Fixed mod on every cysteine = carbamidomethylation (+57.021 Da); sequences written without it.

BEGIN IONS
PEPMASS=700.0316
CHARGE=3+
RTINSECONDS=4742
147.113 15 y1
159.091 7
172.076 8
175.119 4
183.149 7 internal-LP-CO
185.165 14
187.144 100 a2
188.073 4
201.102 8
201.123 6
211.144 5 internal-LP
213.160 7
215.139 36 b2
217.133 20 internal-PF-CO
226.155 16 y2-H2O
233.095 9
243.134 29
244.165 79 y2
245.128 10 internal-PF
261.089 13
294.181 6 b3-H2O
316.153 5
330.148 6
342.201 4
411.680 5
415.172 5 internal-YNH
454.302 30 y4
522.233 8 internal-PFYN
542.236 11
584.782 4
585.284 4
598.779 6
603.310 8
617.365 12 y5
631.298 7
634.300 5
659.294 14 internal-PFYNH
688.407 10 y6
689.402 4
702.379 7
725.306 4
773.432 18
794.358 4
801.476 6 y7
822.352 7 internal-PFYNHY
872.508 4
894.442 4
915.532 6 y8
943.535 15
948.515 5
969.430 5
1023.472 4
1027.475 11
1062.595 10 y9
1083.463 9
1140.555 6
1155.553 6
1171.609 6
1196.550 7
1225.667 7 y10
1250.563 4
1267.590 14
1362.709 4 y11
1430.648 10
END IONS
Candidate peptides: {"TLPFYNHYFNLAYPLPK": "99%"}
Modified residues: none
Chemical formula: C105H144N22O24
Calculated monoisotopic mass: 2097.0724 Da
Intensity explained: 56%
Backbone bonds with an ion: 11 of 16
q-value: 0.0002
Source protein: Aminopeptidase (DPMN_188354, A0A9D4DQQ9)
Taxon: Dreissena polymorpha
Measured neutral mass: 2097.073 Da

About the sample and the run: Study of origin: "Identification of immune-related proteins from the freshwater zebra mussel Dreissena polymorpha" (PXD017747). Sample species: Dreissena polymorpha. Enzymatic digestion was performed using trypsin. Instrument used: Q Exactive HF.